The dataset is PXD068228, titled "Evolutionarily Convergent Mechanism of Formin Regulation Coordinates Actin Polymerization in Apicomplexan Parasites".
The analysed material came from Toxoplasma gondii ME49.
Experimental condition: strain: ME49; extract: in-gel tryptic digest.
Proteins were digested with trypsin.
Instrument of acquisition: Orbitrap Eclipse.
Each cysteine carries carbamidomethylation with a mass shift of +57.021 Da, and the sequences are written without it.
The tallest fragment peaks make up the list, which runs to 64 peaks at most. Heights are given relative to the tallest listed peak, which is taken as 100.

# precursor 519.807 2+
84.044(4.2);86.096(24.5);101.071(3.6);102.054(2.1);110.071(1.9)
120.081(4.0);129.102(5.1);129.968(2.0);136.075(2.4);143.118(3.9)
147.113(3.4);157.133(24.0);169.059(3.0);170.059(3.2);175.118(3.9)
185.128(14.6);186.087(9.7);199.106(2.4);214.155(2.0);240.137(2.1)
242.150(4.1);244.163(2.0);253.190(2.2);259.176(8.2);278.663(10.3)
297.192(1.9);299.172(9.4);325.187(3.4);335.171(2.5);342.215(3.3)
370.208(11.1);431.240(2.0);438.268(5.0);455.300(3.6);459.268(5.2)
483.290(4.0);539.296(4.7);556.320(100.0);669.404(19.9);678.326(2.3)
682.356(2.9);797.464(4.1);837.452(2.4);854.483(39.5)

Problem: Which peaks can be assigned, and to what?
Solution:
* 175.12 = y1
* 459.27 = y5
* 556.32 = y6
* 278.66 = y6^2+
* 669.40 = y7
* 797.46 = y8
* 854.48 = y9
* 185.13 = b2
* 242.15 = b3
* 370.21 = b4
* 483.29 = b5
* 539.30 = y6-NH3
* 837.45 = y9-NH3
* 157.13 = a2
* 214.16 = a3
* 342.22 = a4
* 455.30 = a5
* 186.09 = GQ internal
* 299.17 = LGQ internal
* 325.19 = LPGG internal
* 84.04 = immonium Q-NH3
* 86.10 = immonium L/I
* 101.07 = immonium Q

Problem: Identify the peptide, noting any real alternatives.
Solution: ALGQLPGGLGR, confident, 99%

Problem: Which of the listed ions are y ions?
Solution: y1, y5, y6, y7, y8 and y9.

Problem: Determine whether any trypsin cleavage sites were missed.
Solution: Missed sites: 0.